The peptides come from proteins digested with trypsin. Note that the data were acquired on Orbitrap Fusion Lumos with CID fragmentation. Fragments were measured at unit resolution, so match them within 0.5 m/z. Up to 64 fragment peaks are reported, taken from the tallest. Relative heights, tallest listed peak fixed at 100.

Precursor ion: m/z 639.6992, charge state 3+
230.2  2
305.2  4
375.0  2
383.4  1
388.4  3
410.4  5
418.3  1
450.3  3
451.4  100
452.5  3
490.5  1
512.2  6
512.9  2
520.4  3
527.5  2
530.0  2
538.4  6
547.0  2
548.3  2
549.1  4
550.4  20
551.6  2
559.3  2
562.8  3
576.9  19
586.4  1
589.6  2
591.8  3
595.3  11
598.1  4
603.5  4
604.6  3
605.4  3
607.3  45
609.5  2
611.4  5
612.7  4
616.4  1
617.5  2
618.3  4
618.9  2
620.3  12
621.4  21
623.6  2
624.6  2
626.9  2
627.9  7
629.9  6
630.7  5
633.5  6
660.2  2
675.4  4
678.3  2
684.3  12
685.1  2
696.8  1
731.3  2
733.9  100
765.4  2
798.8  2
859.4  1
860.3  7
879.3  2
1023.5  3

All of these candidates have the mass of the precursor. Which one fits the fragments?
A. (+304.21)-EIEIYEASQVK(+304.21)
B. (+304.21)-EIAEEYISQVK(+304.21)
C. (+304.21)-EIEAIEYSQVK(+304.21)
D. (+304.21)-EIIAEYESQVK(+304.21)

D. Matched b and y ion counts: 8 for A, 7 for B, 8 for C and 10 for D.

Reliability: 99%
Fragment ions: 451.4 y1; 452.5 y1 M+1; 550.4 y2; 551.6 y2 M+1; 576.9 b7(2+); 620.3 b8(2+); 678.3 y3; 684.3 b9(2+); 733.9 b10(2+); 1023.5 b6